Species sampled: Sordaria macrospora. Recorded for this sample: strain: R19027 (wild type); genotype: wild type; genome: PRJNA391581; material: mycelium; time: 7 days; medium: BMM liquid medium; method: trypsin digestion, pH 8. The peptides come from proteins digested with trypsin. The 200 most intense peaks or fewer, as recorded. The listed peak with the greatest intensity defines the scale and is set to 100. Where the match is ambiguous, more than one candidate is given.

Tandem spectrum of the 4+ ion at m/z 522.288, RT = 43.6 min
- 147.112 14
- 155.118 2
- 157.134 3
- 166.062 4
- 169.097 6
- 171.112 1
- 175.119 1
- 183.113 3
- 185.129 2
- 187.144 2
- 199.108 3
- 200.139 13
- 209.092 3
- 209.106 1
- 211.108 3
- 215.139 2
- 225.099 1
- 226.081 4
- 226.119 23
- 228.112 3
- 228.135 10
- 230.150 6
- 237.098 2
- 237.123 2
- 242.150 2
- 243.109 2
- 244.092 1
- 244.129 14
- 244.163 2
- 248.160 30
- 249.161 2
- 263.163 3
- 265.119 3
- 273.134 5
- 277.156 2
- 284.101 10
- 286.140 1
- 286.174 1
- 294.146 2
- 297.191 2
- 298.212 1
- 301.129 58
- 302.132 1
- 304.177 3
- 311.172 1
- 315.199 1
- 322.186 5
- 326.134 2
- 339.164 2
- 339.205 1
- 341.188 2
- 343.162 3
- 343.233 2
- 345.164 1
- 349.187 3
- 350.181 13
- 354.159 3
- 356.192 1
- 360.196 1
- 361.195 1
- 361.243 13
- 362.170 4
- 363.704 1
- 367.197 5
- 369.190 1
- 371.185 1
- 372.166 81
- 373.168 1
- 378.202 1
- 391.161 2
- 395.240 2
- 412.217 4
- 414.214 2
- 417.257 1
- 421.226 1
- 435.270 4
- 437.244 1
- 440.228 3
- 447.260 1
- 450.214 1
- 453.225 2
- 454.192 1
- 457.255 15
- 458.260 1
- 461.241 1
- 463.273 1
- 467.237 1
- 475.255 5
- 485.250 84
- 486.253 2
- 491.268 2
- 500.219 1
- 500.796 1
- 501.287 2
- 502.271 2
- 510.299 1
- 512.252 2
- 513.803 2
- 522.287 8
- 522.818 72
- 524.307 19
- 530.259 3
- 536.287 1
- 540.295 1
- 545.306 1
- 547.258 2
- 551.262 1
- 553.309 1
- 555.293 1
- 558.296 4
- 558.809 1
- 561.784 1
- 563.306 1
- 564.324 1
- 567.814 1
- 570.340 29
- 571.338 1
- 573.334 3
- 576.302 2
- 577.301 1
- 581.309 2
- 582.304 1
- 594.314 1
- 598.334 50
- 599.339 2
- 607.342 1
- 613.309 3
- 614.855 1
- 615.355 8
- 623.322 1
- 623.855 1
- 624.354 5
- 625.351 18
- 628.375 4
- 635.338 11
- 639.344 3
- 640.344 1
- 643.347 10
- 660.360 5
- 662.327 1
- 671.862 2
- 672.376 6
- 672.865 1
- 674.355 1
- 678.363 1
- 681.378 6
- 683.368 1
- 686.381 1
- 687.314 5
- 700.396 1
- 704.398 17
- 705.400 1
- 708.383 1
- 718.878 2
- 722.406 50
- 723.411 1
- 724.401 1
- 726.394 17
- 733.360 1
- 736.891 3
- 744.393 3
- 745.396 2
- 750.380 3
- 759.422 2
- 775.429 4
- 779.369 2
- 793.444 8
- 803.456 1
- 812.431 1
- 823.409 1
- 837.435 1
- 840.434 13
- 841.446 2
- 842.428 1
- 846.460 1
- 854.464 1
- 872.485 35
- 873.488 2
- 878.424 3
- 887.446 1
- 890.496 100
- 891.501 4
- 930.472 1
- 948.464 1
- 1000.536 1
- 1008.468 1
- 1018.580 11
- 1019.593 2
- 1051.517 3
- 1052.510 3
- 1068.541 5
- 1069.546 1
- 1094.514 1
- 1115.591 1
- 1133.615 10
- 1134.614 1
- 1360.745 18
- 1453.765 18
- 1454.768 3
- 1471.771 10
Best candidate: YHALIQNLDKPAPTYLTK, probability 0.99
PTMs: none
Molecular formula: C97H152N24O27
Calculated monoisotopic mass: 2085.1259 Da
Bond coverage: 16 of 17
Protein match: asparagine--tRNA ligase (SMACR_02218, A0A8S8ZUV0)
Location: 42-59
Neutral mass: 2085.123 Da
Cleavage: one end was not made by the enzyme
Assignments:
mz,ion
890.496,y8
485.250,b4
372.166,b3
301.129,b2
598.334,b5
722.406,y6
872.485,y8-H2O
248.160,y2
570.340,a5
524.307,y4
1360.745,y12
625.351,y5
704.398,y6-H2O
726.394,b6
457.255,a4
147.112,y1
244.129,int DK
840.434,b7
200.139,int NL-CO
361.243,y3
643.347,int PAPTYL
1471.771,y13-NH3
228.135,int NL
1133.615,y10
793.444,y7
522.287,precursor(4+)
230.150,y2-H2O
169.097,int PA
273.134,a2
367.197,int PAPT
475.255,int PTYL
1068.541,b9
322.186,int HAL
435.270,int HALI
412.217,int DKPA
891.501,y8 13C
362.170,int PTY
775.429,y7-H2O
1051.517,b9-NH3
354.159,b3-H2O
343.162,int NLD
199.108,int PT
265.119,int TY
157.134,int AL-CO
304.177,y5-H2O(2+)
530.259,int PAPTY
277.156,int YL
187.144,int LT-CO
873.488,y8-H2O 13C
576.302,int PTYLT
242.150,int IQ
486.253,b4 13C
249.161,int YL-CO
501.287,y9-NH3(2+)
297.191,int KPA
215.139,int LT
185.129,int AL
243.109,int QN
343.233,y3-H2O
237.123,int TY-CO
599.339,b5 13C
823.409,b7-NH3
171.112,int PT-CO
1134.614,y10 13C
623.855,y11(2+)
447.260,y16(4+)
674.355,b12-NH3(2+)
500.796,y9-H2O(2+)
378.202,int TYL
607.342,y5-H2O
708.383,b6-H2O
1069.546,b9 13C
705.400,y6-H2O 13C
373.168,b3 13C
356.192,int IQN
614.855,y11-H2O(2+)
723.411,y6 13C
467.237,b4-H2O
571.338,a5 13C
577.301,int PTYLT 13C
298.212,int ALI
302.132,b2 13C
458.260,a4 13C